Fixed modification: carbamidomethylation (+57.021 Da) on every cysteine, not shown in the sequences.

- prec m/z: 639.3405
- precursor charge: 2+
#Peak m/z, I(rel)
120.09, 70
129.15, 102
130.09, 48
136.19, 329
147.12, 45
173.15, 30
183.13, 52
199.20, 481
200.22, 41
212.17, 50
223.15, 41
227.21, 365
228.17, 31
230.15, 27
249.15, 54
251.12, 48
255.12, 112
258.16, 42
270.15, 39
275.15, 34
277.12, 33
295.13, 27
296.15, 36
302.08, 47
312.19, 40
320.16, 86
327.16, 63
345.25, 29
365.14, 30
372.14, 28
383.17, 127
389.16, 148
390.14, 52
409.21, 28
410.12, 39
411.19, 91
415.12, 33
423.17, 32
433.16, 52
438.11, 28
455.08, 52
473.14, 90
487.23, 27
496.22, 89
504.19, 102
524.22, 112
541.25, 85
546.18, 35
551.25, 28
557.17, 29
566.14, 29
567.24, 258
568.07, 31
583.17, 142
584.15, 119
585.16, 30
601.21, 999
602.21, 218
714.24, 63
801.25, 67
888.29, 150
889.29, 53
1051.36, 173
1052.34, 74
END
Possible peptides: {"ILYSSIPN[Deamidated]NQK": "90%"}
PTMs: deamidation on N8
Elemental formula: C57H92N14O19
Mass error: +0.1 ppm
Backbone bonds with an ion: 9 of 10
Neutral mass: 1276.666 Da
Order not shown by the fragments: none
Annotated peaks:
ion	m/z
y1-H2O or y2-H2O++	129.15
imm(Y)	136.19
y1	147.12
a2	199.20
b2	227.21
y2	275.15
y3	389.16
b3	390.14
y4	504.19
b5-H2O	546.18
y5-H2O or y10++	583.17
y5	601.21
y5 iso1	602.21
y6	714.24
y7	801.25
y8	888.29
y9	1051.36
y9 iso1	1052.34

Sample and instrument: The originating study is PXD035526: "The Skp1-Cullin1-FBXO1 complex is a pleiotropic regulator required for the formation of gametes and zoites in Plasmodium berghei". The specimen is from Plasmodium berghei anka. The study examines the role of the SKP1/Cullin1/FBXO1 E3 ubiquitin ligase complex across Plasmodium berghei development. These runs are anti-HA co-immunoprecipitations of HA-tagged complex components (for example RBX1, SKP1, FBXO1, FBXL2, CDPK1) from purified gametocytes or ookinetes, compared with untagged wild-type controls, to identify interacting proteins. Fragments were measured at unit resolution, so match them within 0.5 m/z.